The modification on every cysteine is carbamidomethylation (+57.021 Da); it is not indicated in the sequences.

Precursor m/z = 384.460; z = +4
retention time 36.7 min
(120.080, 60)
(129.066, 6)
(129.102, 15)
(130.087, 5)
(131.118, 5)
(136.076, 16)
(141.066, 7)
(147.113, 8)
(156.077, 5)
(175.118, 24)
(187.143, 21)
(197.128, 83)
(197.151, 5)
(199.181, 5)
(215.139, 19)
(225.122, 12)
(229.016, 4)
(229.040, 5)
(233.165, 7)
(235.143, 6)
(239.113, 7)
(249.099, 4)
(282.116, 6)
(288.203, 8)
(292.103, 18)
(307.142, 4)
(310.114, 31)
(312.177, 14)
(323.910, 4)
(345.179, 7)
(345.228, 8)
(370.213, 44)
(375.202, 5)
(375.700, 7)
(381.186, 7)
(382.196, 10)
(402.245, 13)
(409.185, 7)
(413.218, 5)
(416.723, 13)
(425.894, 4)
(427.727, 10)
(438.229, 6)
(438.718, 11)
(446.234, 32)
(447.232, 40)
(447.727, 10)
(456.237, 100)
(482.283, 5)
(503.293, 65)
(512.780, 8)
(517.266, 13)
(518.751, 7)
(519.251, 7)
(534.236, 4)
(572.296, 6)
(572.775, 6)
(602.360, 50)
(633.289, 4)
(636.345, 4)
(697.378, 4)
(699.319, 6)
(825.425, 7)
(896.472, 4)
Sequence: FLLQHAQNTHGLR [95%]
Theoretical neutral mass: 1533.8164 Da
Intensity explained: 17%
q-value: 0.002
Precursor neutral mass: 1533.811 Da
Peptide ends: one end was not made by the enzyme
Identified fragments: 120.080 (imm. F), 175.118 (y1), 233.165 (a2), 288.203 (y2), 345.179 (y9+++), 345.228 (y3), 413.218 (y7++), 482.283 (y4), 517.266 (y9++), 572.296 (y10-H2O++), 572.775 (y10-NH3++), 697.378 (y6), 825.425 (y7), 896.472 (y8)

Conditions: The sample analysed here came from Homo sapiens. Sample details: material: frontal cortex; clinical group: Alzheimer's disease. Proteins were proteolysed with trypsin. Peptides were fragmented with HCD and the spectra were recorded on Orbitrap Eclipse.